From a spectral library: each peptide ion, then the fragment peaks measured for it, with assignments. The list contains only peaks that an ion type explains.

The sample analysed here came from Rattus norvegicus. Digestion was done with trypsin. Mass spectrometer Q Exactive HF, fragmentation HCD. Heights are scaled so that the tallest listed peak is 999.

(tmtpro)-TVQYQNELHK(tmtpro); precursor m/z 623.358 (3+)
136.08: 529 <imm(Y)>
243.11: 42 <internal-QN>
251.15: 46 <internal-LH>
292.13: 126 <internal-QY>
294.69: 232 <y2++>
305.21: 476 <intact tag>
406.26: 313 <b1>
451.32: 999 <y1>
487.32: 61 <b2-H2O>
505.33: 368 <b2>
588.38: 336 <y2>
605.40: 100 <a3>
633.39: 665 <b3>
701.46: 54 <y3>
768.46: 67 <a4>
796.45: 164 <b4>
924.51: 59 <b5>
1167.60: 78 <b7>
Probability correct: 99%

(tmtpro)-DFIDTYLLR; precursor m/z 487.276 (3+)
120.08: 273 <imm(F)>
136.08: 386 <imm(Y)>
157.11: 20 <y1-H2O>
158.09: 92 <y1-NH3>
175.12: 378 <y1>
189.09: 34 <internal-DT-CO>
199.07: 18 <internal-DT-H2O>
199.18: 49 <internal-LL-CO>
217.08: 29 <internal-DT>
227.18: 21 <internal-LL>
229.12: 26 <internal-ID>
237.12: 119 <internal-TY-CO>
249.16: 61 <internal-YL-CO>
265.12: 75 <internal-TY>
271.18: 115 <y2-NH3>
277.15: 44 <internal-YL>
288.20: 146 <y2>
305.21: 48 <intact tag>
362.13: 157 <internal-DTY-H2O>
378.20: 21 <internal-TYL>
380.15: 45 <internal-DTY>
384.26: 42 <y3-NH3>
401.29: 222 <y3>
420.24: 999 <b1>
493.23: 17 <internal-IDTY>
539.32: 269 <a2>
564.35: 173 <y4>
567.31: 542 <b2>
652.40: 29 <a3>
665.40: 193 <y5>
680.39: 50 <b3>
762.41: 90 <y6-H2O>
780.42: 195 <y6>
795.42: 78 <b4>
878.45: 16 <b5-H2O>
Probability correct: 99%